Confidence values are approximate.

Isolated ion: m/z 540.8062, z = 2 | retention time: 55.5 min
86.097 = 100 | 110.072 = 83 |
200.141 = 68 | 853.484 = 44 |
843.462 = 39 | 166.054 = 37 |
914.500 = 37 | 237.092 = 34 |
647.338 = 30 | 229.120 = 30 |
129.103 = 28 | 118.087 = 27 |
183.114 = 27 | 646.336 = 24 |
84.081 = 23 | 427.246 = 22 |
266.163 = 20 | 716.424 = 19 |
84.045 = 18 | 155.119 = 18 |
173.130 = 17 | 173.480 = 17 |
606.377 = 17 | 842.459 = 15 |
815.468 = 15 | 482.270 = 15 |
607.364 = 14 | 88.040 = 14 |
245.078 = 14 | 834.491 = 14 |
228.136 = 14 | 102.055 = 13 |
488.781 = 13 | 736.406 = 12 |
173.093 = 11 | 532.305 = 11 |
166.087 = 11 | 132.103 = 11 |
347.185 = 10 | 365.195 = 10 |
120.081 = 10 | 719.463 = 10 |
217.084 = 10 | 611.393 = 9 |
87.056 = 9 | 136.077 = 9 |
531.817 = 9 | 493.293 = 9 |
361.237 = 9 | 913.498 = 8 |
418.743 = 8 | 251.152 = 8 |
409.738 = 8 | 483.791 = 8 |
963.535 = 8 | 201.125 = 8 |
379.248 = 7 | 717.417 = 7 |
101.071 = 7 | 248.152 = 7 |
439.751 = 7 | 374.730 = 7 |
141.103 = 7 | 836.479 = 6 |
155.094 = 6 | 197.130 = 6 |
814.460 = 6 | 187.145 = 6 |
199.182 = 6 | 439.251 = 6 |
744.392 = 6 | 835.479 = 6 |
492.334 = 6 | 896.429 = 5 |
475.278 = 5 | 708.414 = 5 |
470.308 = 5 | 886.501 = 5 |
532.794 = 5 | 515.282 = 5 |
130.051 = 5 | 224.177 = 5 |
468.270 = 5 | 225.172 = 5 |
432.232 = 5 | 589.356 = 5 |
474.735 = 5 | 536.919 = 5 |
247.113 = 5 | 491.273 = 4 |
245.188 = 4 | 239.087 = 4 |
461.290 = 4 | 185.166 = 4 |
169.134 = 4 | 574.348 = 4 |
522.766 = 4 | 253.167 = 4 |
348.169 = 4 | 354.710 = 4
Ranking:
- NIHKLLDEV [99%]
Precursor mass error: +0.3 ppm | Share of listed intensity explained: 45% | Bonds covered: 8 of 8 | Precursor neutral mass: 1079.598 Da | Order not fixed by the main ion series: none
Peaks accounted for: 84.045 [Imm-E-H2O], 84.081 [Imm-K-NH3], 86.097 [Imm-L/I], 87.056 [a1], 88.040 [Imm-D], 102.055 [Imm-E], 110.072 [Imm-H], 118.087 [y1], 200.141 [a2], 228.136 [b2], 229.120 [y2-H2O], 347.185 [b3-H2O], 348.169 [b3-NH3], 365.195 [b3], 379.248 [internal-IHK], 427.246 [y7++], 475.278 [b4-H2O], 482.270 [b8++], 483.791 [y8++], 492.334 [internal-IHKL], 493.293 [b4], 589.356 [b5-NH3], 606.377 [b5], 716.424 [y6], 719.463 [b6], 834.491 [b7], 835.479 [y7-H2O], 853.484 [y7], 963.535 [b8]

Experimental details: Material from Homo sapiens was analysed. Experimental condition: run type: fraction series; strain: SK-N-MC expressing HLA-A*02:01; material: cells; health: Ewing sarcoma; treatment: interferon gamma; dose: 100 IU/mL; time: 24 h; extract: HLA class I peptides (bb7.2 immunoprecipitation); fraction: 2. These peptides were analyzed without prior protease digestion. Acquisition: HCD on Orbitrap Fusion.